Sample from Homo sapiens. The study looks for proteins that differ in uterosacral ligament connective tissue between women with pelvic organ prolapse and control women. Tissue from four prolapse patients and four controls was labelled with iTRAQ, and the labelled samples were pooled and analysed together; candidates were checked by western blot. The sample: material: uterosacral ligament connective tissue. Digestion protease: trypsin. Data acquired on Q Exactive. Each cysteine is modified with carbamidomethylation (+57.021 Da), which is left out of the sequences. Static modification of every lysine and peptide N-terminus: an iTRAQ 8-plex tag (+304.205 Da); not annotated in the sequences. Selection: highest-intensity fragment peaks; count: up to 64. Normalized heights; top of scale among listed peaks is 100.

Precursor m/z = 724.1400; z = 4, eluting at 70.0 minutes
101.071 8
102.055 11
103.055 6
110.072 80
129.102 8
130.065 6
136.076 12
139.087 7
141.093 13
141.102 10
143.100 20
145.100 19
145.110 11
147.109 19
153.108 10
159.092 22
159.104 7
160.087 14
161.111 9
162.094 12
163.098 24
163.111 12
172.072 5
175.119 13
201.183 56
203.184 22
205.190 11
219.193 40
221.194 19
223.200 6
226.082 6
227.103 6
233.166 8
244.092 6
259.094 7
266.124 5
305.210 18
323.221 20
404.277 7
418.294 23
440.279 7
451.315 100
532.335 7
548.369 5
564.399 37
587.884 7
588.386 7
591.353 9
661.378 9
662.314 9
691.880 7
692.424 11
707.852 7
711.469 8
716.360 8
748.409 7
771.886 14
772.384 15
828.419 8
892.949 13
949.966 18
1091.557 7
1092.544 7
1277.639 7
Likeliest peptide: INESTQNWHQLENIGNFIK
Confidence in the match: secure, 99%
Mods: only the fixed ones
Theoretical neutral mass: 2892.5344 Da
Precursor mass error: -1.2 ppm
Protein: Calponin-1 (CNN1, P51911)
Measured neutral mass: 2892.531 Da
Fragment matches:
101.071 8 imm Q
102.055 11 imm E
103.055 6 ?
110.072 80 imm H
129.102 8 ?
130.065 6 ?
136.076 12 ?
139.087 7 ?
141.093 13 ?
141.102 10 ?
143.100 20 ?
145.100 19 ?
145.110 11 ?
147.109 19 ?
153.108 10 ?
159.092 22 imm W
159.104 7 ?
160.087 14 ?
161.111 9 ?
162.094 12 ?
163.098 24 ?
163.111 12 ?
172.072 5 ?
175.119 13 ?
201.183 56 ?
203.184 22 ?
205.190 11 ?
219.193 40 ?
221.194 19 ?
223.200 6 ?
226.082 6 ?
227.103 6 ?
233.166 8 ?
244.092 6 ?
259.094 7 ?
266.124 5 ?
305.210 18 whole tag
323.221 20 ?
404.277 7 ?
418.294 23 b1
440.279 7 ?
451.315 100 y1
532.335 7 b2
548.369 5 ?
564.399 37 y2
587.884 7 ?
588.386 7 ?
591.353 9 ?
661.378 9 b3
662.314 9 ?
691.880 7 ?
692.424 11 ?
707.852 7 b9^2
711.469 8 y3
716.360 8 ?
748.409 7 b4
771.886 14 b10^2
772.384 15 b10^2 isotope
828.419 8 b11^2
892.949 13 b12^2
949.966 18 b13^2
1091.557 7 b7
1092.544 7 ?
1277.639 7 b8